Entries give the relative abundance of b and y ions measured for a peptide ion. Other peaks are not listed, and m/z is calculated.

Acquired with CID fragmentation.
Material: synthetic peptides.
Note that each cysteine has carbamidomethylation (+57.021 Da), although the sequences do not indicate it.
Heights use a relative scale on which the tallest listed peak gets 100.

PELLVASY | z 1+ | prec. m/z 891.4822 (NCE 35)
340.187 51 b(3)+
439.219 10 y(4)+
453.271 51 b(4)+
552.303 96 y(5)+
623.376 100 b(6)+
665.387 15 y(6)+
710.408 72 b(7)+

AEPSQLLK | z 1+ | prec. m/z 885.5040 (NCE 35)
373.281 7 y(3)+
385.172 26 b(4)+
501.340 3 y(4)+
513.230 43 b(5)+
626.314 100 b(6)+
739.398 5 b(7)+

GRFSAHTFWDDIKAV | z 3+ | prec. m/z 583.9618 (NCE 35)
189.123 4 y(2)+
317.218 4 y(3)+
328.667 7 b(6)++
379.191 16 b(7)++
423.721 2 y(7)++
430.302 21 y(4)+
448.230 1 b(4)+
452.725 10 b(8)++
497.256 2 y(8)++
519.267 7 b(5)+
545.329 48 y(5)+
547.779 3 y(9)++
603.278 8 b(10)++
616.309 2 y(10)++
651.828 46 y(11)++
656.326 11 b(6)+
660.791 100 b(11)++
695.344 4 y(12)++
717.333 33 b(12)++
757.374 3 b(7)+
768.878 8 y(13)++
781.381 29 b(13)++
816.900 6 b(14)++
846.436 17 y(7)+
904.442 2 b(8)+
993.504 5 y(8)+
1094.552 2 y(9)+

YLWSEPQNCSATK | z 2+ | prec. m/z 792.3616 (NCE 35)
277.155 3 b(2)+
406.230 2 y(4)+
453.211 2 y(8)++
463.234 7 b(3)+
550.266 5 b(4)+
561.248 2 y(10)++
566.260 5 y(5)+
654.288 50 y(11)++
679.309 20 b(5)+
680.303 9 y(6)+
710.830 2 y(12)++
776.361 1 b(6)+
904.420 2 b(7)+
905.415 100 y(8)+
1018.463 1 b(8)+
1034.457 13 y(9)+
1121.489 29 y(10)+
1178.494 2 b(9)+
1307.568 6 y(11)+
1336.563 2 b(11)+
1437.610 2 b(12)+

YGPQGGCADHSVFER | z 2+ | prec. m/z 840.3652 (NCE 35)
304.162 2 y(2)+
446.203 6 b(4)+
451.230 17 y(3)+
503.225 2 b(5)+
550.298 8 y(4)+
560.246 3 b(6)+
589.256 2 y(10)++
617.767 5 y(11)++
637.330 24 y(5)+
681.796 3 y(12)++
720.277 3 b(7)+
730.323 100 y(13)++
758.833 37 y(14)++
774.389 56 y(6)+
791.314 3 b(8)+
889.416 17 y(7)+
906.341 20 b(9)+
960.453 19 y(8)+
1043.400 18 b(10)+
1120.484 14 y(9)+
1130.432 7 b(11)+
1177.505 23 y(10)+
1229.500 17 b(12)+
1234.527 55 y(11)+
1362.586 5 y(12)+
1376.569 5 b(13)+
1459.638 1 y(13)+
1505.611 11 b(14)+

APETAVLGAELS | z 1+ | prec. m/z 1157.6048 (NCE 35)
399.187 1 b(4)+
470.225 3 b(5)+
569.293 8 b(6)+
589.319 4 y(6)+
682.377 13 b(7)+
688.388 3 y(7)+
739.398 12 b(8)+
810.436 22 b(9)+
860.472 1 y(9)+
939.478 70 b(10)+
1052.562 100 b(11)+

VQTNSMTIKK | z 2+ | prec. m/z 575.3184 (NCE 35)
228.134 18 b(2)+
275.208 5 y(2)+
329.182 5 b(3)+
388.292 2 y(3)+
443.225 3 b(4)+
461.755 9 y(8)++
489.340 7 y(4)+
502.266 2 b(9)++
525.784 22 y(9)++
530.257 14 b(5)+
620.380 4 y(5)+
661.297 3 b(6)+
707.412 9 y(6)+
821.455 26 y(7)+
875.429 5 b(8)+
922.503 100 y(8)+
1003.524 3 b(9)+
1050.561 1 y(9)+

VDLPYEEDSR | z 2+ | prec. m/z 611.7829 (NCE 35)
215.103 4 b(2)+
262.151 8 y(2)+
328.187 15 b(3)+
377.178 3 y(3)+
425.239 3 b(4)+
448.193 46 y(7)++
504.735 67 y(8)++
506.221 9 y(4)+
562.249 3 y(9)++
588.303 5 b(5)+
635.263 8 y(5)+
717.345 4 b(6)+
798.326 11 y(6)+
846.388 2 b(7)+
895.379 100 y(7)+
961.415 7 b(8)+
1008.463 9 y(8)+
1048.447 2 b(9)+
1123.490 2 y(9)+

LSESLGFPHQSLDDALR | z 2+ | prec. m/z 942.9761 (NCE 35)
359.240 8 y(3)+
474.267 10 y(4)+
484.745 1 b(9)++
527.767 3 y(9)++
576.294 5 y(10)++
587.304 2 b(6)+
589.294 4 y(5)+
649.828 2 y(11)++
678.339 7 y(12)++
702.378 4 y(6)+
706.346 2 b(13)++
734.372 7 b(7)+
778.397 12 y(14)++
789.410 16 y(7)+
842.918 3 y(15)++
886.434 5 y(16)++
917.469 9 y(8)+
968.484 5 b(9)+
1054.528 6 y(9)+
1096.542 7 b(10)+
1151.580 100 y(10)+
1183.574 2 b(11)+
1296.658 2 b(12)+
1298.649 8 y(11)+
1355.670 17 y(12)+
1411.685 7 b(13)+
1468.754 1 y(13)+
1526.712 6 b(14)+
1710.833 2 b(16)+

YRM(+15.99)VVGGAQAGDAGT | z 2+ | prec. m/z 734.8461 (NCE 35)
320.172 4 b(2)+
420.173 5 y(5)+
425.716 1 b(8)++
467.207 5 b(3)+
489.745 2 b(9)++
491.210 16 y(6)+
525.263 5 b(10)++
553.774 2 b(11)++
566.276 28 b(4)+
611.288 39 b(12)++
619.268 18 y(7)+
646.806 70 b(13)++
653.314 1 y(14)++
665.344 100 b(5)+
675.317 45 b(14)++
690.305 7 y(8)+
722.365 12 b(6)+
747.327 5 y(9)+
779.387 10 b(7)+
804.348 65 y(10)+
850.424 34 b(8)+
903.417 22 y(11)+
978.483 45 b(9)+
1002.485 2 y(12)+
1049.520 43 b(10)+
1106.541 10 b(11)+
1149.521 6 y(13)+
1221.568 16 b(12)+
1292.605 4 b(13)+

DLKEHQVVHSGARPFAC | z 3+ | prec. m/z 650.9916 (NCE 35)
250.086 2 y(2)+
357.213 4 b(3)+
361.176 4 y(6)++
376.190 4 b(6)++
425.725 8 b(7)++
475.259 6 b(8)++
486.256 26 b(4)+
494.207 18 y(4)+
501.732 55 y(9)++
543.788 35 b(9)++
551.267 12 y(10)++
587.304 26 b(10)++
600.801 18 y(11)++
615.815 12 b(11)++
623.315 16 b(5)+
664.830 8 y(12)++
721.345 18 y(6)+
729.384 18 b(13)++
733.359 45 y(13)++
751.373 6 b(6)+
778.366 47 y(7)+
797.881 100 y(14)++
850.442 14 b(7)+
851.445 14 b(15)++
861.928 45 y(15)++
865.398 94 y(8)+
886.963 29 b(16)++
949.510 27 b(8)+
1002.457 33 y(9)+
1101.526 10 y(10)+
1200.594 4 y(11)+